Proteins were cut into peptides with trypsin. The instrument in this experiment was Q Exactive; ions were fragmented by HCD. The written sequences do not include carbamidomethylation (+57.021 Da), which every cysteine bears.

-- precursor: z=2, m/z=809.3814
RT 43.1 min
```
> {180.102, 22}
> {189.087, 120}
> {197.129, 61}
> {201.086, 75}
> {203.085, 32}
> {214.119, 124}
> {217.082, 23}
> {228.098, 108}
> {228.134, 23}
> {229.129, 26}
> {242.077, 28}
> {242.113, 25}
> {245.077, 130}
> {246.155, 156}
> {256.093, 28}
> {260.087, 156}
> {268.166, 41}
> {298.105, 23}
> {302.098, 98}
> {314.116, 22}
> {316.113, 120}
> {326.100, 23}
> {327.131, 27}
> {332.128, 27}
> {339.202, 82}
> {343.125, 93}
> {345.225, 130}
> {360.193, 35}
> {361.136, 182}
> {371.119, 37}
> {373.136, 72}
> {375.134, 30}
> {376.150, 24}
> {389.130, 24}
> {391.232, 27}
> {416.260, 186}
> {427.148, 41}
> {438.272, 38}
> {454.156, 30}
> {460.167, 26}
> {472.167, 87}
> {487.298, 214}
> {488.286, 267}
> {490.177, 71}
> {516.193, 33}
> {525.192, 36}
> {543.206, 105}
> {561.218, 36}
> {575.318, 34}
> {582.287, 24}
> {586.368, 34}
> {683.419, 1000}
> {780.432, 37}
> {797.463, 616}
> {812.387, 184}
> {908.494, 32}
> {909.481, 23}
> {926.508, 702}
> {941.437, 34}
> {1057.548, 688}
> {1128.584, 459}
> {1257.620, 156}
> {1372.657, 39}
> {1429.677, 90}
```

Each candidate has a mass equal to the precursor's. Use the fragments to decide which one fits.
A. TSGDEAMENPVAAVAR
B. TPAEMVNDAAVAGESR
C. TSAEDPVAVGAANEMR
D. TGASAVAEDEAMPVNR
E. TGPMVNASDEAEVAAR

It is A, TSGDEAMENPVAAVAR. How many b and y ions match? 17 for A, 0 for B, 2 for C, 0 for D and 2 for E.

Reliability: confident
Annotation: 189.087 b2; 197.129 int(PV); 201.086 int(EA); 203.085 int(AM); 217.082 int(DE-CO); 228.098 b3-H2O; 229.129 y2-NH3; 242.077 int(SGD-H2O); 245.077 int(DE); 246.155 y2; 260.087 int(SGD); 268.166 int(PVA); 298.105 int(DEA-H2O); 302.098 int(GDE); 314.116 int(EAM-H2O); 316.113 int(DEA); 332.128 int(EAM); 339.202 int(PVAA); 343.125 b4-H2O; 345.225 y3; 361.136 b4; 373.136 int(GDEA); 375.134 int(MEN); 389.130 int(SGDE); 416.260 y4; 438.272 int(PVAAV); 472.167 b5-H2O; 487.298 y5; 490.177 b5; 543.206 b6-H2O; 561.218 b6; 586.368 y6; 683.419 y7; 780.432 y8-NH3; 797.463 y8; 908.494 y9-H2O; 909.481 y9-NH3; 926.508 y9; 1057.548 y10; 1128.584 y11; 1257.620 y12; 1372.657 y13; 1429.677 y14